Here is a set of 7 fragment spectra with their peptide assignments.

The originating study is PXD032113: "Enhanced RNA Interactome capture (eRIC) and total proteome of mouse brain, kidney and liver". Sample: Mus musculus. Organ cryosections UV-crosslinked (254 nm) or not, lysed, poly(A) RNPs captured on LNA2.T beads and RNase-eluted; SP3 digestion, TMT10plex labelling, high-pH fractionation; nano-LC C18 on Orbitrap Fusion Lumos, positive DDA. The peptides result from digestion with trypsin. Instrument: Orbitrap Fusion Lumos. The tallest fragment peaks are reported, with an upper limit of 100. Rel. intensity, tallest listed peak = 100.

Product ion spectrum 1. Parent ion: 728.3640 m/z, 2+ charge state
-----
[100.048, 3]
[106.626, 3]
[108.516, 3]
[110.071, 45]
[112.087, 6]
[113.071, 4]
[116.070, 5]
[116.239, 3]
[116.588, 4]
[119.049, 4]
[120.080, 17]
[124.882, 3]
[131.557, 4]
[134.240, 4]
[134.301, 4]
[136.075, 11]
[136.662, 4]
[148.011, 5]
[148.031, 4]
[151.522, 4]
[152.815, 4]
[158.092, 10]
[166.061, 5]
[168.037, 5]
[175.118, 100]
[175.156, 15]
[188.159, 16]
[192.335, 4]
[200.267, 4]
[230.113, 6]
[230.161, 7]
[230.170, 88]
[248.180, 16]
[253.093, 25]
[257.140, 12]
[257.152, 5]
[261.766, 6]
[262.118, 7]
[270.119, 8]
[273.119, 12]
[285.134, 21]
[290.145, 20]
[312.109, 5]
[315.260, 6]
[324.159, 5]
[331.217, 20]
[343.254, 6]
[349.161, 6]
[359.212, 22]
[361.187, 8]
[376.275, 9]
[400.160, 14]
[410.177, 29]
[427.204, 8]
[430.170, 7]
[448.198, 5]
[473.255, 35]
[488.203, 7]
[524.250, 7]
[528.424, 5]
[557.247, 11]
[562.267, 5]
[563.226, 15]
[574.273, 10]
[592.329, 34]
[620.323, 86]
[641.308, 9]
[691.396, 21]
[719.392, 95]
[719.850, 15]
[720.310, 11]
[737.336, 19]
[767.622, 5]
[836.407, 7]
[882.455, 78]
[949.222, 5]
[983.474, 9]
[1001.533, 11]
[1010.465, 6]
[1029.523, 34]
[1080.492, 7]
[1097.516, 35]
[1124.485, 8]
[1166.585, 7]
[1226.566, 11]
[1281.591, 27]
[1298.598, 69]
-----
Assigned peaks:
m/z 110.071: imm(H)
m/z 112.087: imm(R-NH3)
m/z 120.080: imm(F)
m/z 136.075: imm(Y)
m/z 158.092: y1-NH3
m/z 175.118: y1
m/z 230.170: cleaved tag
m/z 253.093: internal HD
m/z 257.140: internal FH-CO
m/z 262.118: internal NF
m/z 273.119: y2-NH3
m/z 285.134: internal FH
m/z 290.145: y2
m/z 331.217: a1
m/z 359.212: b1
m/z 361.187: internal NFV
m/z 400.160: internal FHD
m/z 410.177: y3-NH3
m/z 427.204: y3
m/z 448.198: internal YFH
m/z 473.255: b2
m/z 524.250: internal NFVY
m/z 557.247: y4-NH3
m/z 563.226: internal YFHD
m/z 574.273: y4
m/z 592.329: a3
m/z 620.323: b3
m/z 641.308: b8++
m/z 691.396: a4
m/z 719.392: b4
m/z 719.850: p-NH3++
m/z 720.310: y5-NH3
m/z 737.336: y5
m/z 836.407: y6
m/z 882.455: b5
m/z 983.474: y7
m/z 1001.533: a6
m/z 1029.523: b6
m/z 1080.492: y8-NH3
m/z 1097.516: y8
m/z 1166.585: b7
ID: [TMT6plex]-ENFVYFHDR
Confidence in the match: 99%
Other possibilities: n/a

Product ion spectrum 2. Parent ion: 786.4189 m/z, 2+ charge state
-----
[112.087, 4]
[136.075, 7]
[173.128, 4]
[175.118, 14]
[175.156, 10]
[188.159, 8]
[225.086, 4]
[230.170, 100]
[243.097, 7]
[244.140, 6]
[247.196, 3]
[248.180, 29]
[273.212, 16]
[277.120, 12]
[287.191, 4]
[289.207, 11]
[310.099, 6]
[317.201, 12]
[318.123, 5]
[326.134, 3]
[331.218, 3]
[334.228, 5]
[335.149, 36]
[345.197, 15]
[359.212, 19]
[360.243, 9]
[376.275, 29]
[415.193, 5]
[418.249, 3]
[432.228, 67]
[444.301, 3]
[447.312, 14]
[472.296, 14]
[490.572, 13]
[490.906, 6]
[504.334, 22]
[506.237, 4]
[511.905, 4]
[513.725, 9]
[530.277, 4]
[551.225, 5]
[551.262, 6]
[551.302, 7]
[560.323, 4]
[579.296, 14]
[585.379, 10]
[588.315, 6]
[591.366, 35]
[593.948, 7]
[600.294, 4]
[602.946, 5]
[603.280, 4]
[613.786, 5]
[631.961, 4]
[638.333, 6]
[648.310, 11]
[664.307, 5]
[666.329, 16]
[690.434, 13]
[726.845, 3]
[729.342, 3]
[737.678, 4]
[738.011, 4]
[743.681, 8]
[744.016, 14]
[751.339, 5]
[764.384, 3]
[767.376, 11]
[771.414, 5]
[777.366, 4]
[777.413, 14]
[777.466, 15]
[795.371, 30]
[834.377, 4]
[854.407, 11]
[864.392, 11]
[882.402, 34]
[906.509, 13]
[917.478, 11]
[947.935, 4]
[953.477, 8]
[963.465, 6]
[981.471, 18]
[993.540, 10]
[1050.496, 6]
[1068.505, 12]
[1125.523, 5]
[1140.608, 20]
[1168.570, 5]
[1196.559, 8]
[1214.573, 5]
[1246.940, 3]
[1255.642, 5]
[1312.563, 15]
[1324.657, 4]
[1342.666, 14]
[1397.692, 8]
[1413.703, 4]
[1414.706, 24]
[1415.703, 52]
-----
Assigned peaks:
m/z 230.170: cleaved tag
m/z 289.207: a1
m/z 317.201: b1
m/z 376.275: y1
m/z 432.228: b2
m/z 447.312: y2
m/z 504.334: y3
m/z 551.302: a3
m/z 579.296: b3
m/z 591.366: y4
m/z 638.333: a4
m/z 666.329: b4
m/z 690.434: y5
m/z 767.376: a5
m/z 777.366: b5-H2O
m/z 777.413: p-H2O++
m/z 777.466: y6
m/z 795.371: b5
m/z 854.407: a6
m/z 864.392: b6-H2O
m/z 882.402: b6
m/z 906.509: y7
m/z 953.477: a7
m/z 963.465: b7-H2O
m/z 981.471: b7
m/z 993.540: y8
m/z 1050.496: b8-H2O
m/z 1068.505: b8
m/z 1125.523: b9
m/z 1140.608: y9
m/z 1168.570: a10
m/z 1196.559: b10
m/z 1255.642: y10
ID: [TMT6plex]-SDFSESVSGAK[TMT6plex]
Confidence in the match: 99%
Other possibilities: n/a

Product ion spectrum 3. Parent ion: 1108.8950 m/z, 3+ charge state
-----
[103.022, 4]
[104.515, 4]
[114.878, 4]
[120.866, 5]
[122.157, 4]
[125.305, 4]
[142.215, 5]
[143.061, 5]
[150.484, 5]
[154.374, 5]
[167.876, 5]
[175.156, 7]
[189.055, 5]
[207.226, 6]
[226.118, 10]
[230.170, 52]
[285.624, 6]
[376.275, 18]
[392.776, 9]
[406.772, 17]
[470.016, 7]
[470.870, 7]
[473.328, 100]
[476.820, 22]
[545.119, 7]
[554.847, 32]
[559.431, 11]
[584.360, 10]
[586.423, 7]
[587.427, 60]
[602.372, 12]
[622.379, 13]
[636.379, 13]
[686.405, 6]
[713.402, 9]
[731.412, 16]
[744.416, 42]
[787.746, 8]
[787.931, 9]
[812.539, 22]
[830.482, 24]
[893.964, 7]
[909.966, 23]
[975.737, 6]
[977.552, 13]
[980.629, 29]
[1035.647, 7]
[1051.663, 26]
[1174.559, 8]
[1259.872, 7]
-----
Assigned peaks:
m/z 226.118: internal PQ
m/z 230.170: cleaved tag
m/z 376.275: y1
m/z 406.772: b3++
m/z 473.328: y2
m/z 554.847: b7++
m/z 559.431: a1
m/z 584.360: y3-H2O
m/z 587.427: b1
m/z 602.372: y3
m/z 636.379: b8++
m/z 713.402: y4-H2O
m/z 731.412: y4
m/z 744.416: b10++
m/z 787.931: b11++
m/z 812.539: b3
m/z 830.482: y5
m/z 909.966: b13++
m/z 977.552: y6
m/z 980.629: b5
m/z 1051.663: b6
m/z 1174.559: b18++
ID: [TMT6plex]-K[TMT6plex]PQPAAGYTDSEDEGDDLFVEEPK[TMT6plex]
Confidence in the match: 99%
Other possibilities: n/a

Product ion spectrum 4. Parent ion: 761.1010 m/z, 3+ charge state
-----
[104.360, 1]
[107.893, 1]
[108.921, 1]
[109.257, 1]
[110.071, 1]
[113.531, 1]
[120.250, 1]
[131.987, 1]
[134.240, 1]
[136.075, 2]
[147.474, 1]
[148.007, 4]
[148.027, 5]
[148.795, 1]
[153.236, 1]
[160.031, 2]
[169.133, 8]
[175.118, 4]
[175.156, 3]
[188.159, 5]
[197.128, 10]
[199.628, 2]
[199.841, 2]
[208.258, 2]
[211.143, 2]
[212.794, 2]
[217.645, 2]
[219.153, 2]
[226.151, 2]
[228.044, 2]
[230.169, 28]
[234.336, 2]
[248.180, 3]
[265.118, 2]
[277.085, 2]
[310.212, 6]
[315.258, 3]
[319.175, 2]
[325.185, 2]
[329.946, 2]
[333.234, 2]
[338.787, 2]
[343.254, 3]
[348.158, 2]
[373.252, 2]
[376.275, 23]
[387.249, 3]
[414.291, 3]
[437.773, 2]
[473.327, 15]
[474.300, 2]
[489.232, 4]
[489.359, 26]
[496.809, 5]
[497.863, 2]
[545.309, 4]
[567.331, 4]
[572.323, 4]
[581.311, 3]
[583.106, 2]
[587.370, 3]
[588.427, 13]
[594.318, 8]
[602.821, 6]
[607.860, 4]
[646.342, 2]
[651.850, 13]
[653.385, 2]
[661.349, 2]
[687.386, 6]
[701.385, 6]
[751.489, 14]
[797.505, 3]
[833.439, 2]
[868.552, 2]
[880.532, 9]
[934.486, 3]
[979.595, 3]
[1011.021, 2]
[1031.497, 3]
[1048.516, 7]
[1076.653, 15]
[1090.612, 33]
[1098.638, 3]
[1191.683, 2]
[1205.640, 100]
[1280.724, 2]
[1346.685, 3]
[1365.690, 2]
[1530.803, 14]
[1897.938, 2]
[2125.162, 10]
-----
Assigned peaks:
m/z 136.075: imm(Y)
m/z 169.133: internal PV-CO
m/z 197.128: internal PV
m/z 230.169: cleaved tag
m/z 376.275: y1
m/z 387.249: b3++
m/z 437.773: b4++
m/z 489.232: internal PVEY
m/z 489.359: y2
m/z 588.427: y3
m/z 594.318: b7-H2O++
m/z 651.850: b8++
m/z 701.385: b9++
m/z 751.489: y4
m/z 880.532: y5
m/z 979.595: y6
m/z 1076.653: y7
m/z 1090.612: b6
m/z 1191.683: y8
m/z 1205.640: b7
m/z 1530.803: b10
ID: [TMT6plex]-GK[TMT6plex]ETTDDPVEYVLK[TMT6plex]
Confidence in the match: 99%
Other possibilities: n/a

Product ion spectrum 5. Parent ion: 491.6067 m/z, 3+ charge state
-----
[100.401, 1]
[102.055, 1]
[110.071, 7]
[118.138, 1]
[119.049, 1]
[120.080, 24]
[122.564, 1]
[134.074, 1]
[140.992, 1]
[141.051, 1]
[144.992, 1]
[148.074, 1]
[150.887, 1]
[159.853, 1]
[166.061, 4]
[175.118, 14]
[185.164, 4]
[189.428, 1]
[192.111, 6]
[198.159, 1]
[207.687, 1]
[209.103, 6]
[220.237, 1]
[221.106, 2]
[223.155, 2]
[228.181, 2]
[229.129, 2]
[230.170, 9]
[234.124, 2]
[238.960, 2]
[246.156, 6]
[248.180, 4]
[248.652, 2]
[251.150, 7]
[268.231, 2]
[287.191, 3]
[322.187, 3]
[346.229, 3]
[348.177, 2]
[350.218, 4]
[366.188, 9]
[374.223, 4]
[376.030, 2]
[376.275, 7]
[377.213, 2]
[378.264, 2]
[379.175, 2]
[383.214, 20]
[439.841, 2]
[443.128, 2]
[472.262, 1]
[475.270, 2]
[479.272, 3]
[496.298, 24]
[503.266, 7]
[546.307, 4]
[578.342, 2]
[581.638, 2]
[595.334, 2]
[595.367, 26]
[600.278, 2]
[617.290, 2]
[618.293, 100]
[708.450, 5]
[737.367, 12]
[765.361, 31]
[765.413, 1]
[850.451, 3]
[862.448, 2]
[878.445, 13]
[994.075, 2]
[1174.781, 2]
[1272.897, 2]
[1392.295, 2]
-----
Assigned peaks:
m/z 102.055: imm(E)
m/z 110.071: imm(H)
m/z 120.080: imm(F)
m/z 175.118: y1
m/z 192.111: y3++
m/z 209.103: internal HA
m/z 223.155: internal IH-CO
m/z 229.129: y2-NH3
m/z 230.170: cleaved tag
m/z 246.156: y2
m/z 248.652: y4++
m/z 251.150: internal IH
m/z 287.191: b1
m/z 322.187: internal IHA
m/z 346.229: a2
m/z 350.218: internal VIH
m/z 366.188: y3-NH3
m/z 374.223: b2
m/z 383.214: y3
m/z 475.270: a3
m/z 479.272: y4-NH3
m/z 496.298: y4
m/z 503.266: b3
m/z 578.342: y5-NH3
m/z 595.367: y5
m/z 600.278: b4-H2O
m/z 618.293: b4
m/z 708.450: y6
m/z 737.367: a5
m/z 765.361: b5
m/z 850.451: a6
m/z 878.445: b6
ID: [TMT6plex]-GSEDFLVIHAR
Confidence in the match: 99%
Other possibilities: n/a

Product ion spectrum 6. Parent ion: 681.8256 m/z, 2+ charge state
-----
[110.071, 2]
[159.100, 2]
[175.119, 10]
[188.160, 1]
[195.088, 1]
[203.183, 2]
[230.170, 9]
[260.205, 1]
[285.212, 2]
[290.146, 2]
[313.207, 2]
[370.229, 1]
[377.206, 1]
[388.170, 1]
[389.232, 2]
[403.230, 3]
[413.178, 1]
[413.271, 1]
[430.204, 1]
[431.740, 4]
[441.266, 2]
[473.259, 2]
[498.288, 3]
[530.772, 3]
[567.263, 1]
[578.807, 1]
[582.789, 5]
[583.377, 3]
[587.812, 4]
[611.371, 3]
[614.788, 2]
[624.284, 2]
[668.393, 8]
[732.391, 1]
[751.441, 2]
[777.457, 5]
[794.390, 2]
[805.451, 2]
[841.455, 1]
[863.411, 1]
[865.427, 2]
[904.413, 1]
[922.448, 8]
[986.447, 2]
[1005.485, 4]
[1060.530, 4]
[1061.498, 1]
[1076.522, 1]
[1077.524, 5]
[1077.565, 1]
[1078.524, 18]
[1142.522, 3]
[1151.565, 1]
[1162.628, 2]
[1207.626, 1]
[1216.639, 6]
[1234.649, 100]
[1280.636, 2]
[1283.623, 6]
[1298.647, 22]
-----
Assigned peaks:
m/z 110.071: imm(H)
m/z 175.119: y1
m/z 230.170: cleaved tag
m/z 290.146: y2
m/z 370.229: b2-CH4SO
m/z 377.206: b1
m/z 430.204: y4-CH4SO
m/z 441.266: b3-CH4SO
m/z 498.288: b4-CH4SO
m/z 567.263: y5-CH4SO
m/z 611.371: b5-CH4SO
m/z 624.284: y6-CH4SO
m/z 668.393: b6-CH4SO
m/z 732.391: b6
m/z 794.390: y8-CH4SO
m/z 805.451: b7-CH4SO
m/z 865.427: y9-CH4SO
m/z 922.448: y10-CH4SO
m/z 986.447: y10
ID: [TMT6plex]-M[Oxidation]GAGLGHGM[Oxidation]DR
Confidence in the match: 90%
Other possibilities: n/a

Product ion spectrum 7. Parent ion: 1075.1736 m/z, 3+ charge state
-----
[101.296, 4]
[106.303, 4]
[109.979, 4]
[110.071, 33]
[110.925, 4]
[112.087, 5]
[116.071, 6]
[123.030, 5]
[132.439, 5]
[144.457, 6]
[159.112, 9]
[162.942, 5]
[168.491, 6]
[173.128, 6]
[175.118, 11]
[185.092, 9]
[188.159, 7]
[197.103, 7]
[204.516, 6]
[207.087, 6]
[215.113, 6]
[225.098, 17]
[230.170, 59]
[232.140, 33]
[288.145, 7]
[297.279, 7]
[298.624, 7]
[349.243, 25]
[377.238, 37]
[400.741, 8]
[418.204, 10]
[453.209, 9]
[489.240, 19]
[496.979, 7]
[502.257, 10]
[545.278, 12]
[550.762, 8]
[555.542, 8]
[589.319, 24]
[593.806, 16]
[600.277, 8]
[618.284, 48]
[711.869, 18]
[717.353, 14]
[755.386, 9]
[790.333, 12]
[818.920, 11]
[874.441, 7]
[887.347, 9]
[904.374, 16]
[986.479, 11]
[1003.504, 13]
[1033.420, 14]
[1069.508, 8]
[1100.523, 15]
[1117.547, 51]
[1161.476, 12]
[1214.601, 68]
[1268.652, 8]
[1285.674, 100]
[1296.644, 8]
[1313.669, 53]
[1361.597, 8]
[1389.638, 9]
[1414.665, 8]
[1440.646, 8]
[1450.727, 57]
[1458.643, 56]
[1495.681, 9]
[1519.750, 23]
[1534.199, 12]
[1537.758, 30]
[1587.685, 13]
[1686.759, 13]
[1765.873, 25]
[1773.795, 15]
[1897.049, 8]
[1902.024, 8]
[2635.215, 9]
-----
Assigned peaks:
m/z 110.071: imm(H)
m/z 112.087: imm(R-NH3)
m/z 175.118: y1
m/z 185.092: internal PS
m/z 197.103: internal HS-CO
m/z 207.087: internal HS-H2O
m/z 215.113: y2-NH3
m/z 225.098: internal HS
m/z 230.170: cleaved tag
m/z 232.140: y2
m/z 349.243: a1
m/z 377.238: b1
m/z 418.204: y4
m/z 453.209: internal HSVE
m/z 489.240: y5
m/z 502.257: b6++
m/z 550.762: b7-NH3++
m/z 589.319: b3
m/z 600.277: y6-H2O
m/z 618.284: y6
m/z 717.353: b10-NH3++
m/z 790.333: y8
m/z 818.920: b12++
m/z 874.441: b13-H2O++
m/z 887.347: y9-NH3
m/z 904.374: y9
m/z 986.479: b6-NH3
m/z 1003.504: b6
m/z 1033.420: y10
m/z 1069.508: p-NH3+++
m/z 1100.523: b7-NH3
m/z 1117.547: b7
m/z 1161.476: y11
m/z 1214.601: b8
m/z 1285.674: a9
m/z 1296.644: b9-NH3
m/z 1313.669: b9
m/z 1361.597: y13
m/z 1440.646: y14-H2O
m/z 1450.727: b10
m/z 1458.643: y14
m/z 1519.750: b11-H2O
m/z 1537.758: b11
m/z 1587.685: y15
m/z 1686.759: y16
m/z 1765.873: b13
m/z 1773.795: y17
m/z 2635.215: y24
ID: [TMT6plex]-FPDREENPVHSVEPSIQENGDEAGEGR
Confidence in the match: 99%
Other possibilities: n/a